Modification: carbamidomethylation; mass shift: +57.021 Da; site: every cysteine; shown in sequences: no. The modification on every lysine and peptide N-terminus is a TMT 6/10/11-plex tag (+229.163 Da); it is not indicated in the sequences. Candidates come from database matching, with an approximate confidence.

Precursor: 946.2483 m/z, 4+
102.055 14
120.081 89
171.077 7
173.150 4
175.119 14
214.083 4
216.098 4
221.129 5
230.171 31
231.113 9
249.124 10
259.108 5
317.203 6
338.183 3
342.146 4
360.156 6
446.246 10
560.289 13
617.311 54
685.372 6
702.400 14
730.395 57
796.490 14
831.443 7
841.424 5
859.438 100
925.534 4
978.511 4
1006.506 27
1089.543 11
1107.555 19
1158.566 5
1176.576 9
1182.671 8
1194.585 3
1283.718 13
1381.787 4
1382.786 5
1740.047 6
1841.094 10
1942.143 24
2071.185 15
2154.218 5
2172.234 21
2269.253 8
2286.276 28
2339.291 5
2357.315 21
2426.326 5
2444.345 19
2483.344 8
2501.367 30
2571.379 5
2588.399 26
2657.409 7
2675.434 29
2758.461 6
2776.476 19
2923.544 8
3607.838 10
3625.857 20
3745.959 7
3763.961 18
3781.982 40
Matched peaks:
* 175.119 = y1 +R
* 338.183 = y2 +Y
* 796.490 = y4 +TK
* 925.534 = y5 +E
* 1182.671 = y8 +GSL
* 1283.718 = y9 +T
* 1382.786 = y10 +V
* 1740.047 = y11 +K
* 1841.094 = y12 +T
* 1942.143 = y13 +T
* 2071.185 = y14 +E
* 2172.234 = y15 +T
* 2286.276 = y16 +N
* 2357.315 = y17 +A
* 2444.345 = y18 +S
* 2501.367 = y19 +G
* 2588.399 = y20 +S
* 2675.434 = y21 +S
* 2776.476 = y22 +T
* 2923.544 = y23 +F
* 317.203 = b1 +S
* 446.246 = b2 +E
* 560.289 = b3 +N
* 617.311 = b4 +G
* 730.395 = b5 +L
* 859.438 = b6 +E
* 1006.506 = b7 +F
* 1107.555 = b8 +T
* 1194.585 = b9 +S
* 3607.838 = b28
* 2154.218 = y15-H2O
* 2269.253 = y16-NH3
* 2339.291 = y17-H2O
* 2426.326 = y18-H2O
* 2483.344 = y19-H2O
* 2571.379 = y20-NH3
* 2657.409 = y21-H2O
* 2758.461 = y22-H2O
* 841.424 = b6-H2O
* 1089.543 = b8-H2O
* 1176.576 = b9-H2O
* 702.400 = a5
* 831.443 = a6
* 978.511 = a7
* 3781.982 = precursor
* 216.098 = internal NT
* 221.129 = internal FT-CO
* 231.113 = internal FT-H2O
* 249.124 = internal FT
* 102.055 = immonium E
* 120.081 = immonium F
* 230.171 = intact tag
Call: SENGLEFTSSGSANTETTKVTGSLETKYR
Assignment confidence: 0.99
Chemical formula: C153[13C]12H268N39[15N]3O58
Share of listed intensity explained: 91%
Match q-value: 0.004
Taxon: Homo sapiens
Observed mass: 3780.964 Da
Order taken from the database: G22-L24, T26-K27

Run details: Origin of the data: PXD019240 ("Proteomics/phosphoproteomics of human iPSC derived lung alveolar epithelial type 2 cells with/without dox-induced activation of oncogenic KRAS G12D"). Sample source (organism): Homo sapiens. The sample: strain: iPSC line with NKX2-1 GFP and SFTPC tdTomato reporters; material: iPSC-derived alveolar epithelial type 2 cells; genotype: doxycycline-inducible KRAS G12D in AAVS1; extract: whole proteome; tmt mix: doxycycline vs vehicle. Protein cleavage by trypsin. MS used: Q Exactive HF-X. Fragment peaks have been charge-reduced to 1+ wherever their charge could be determined.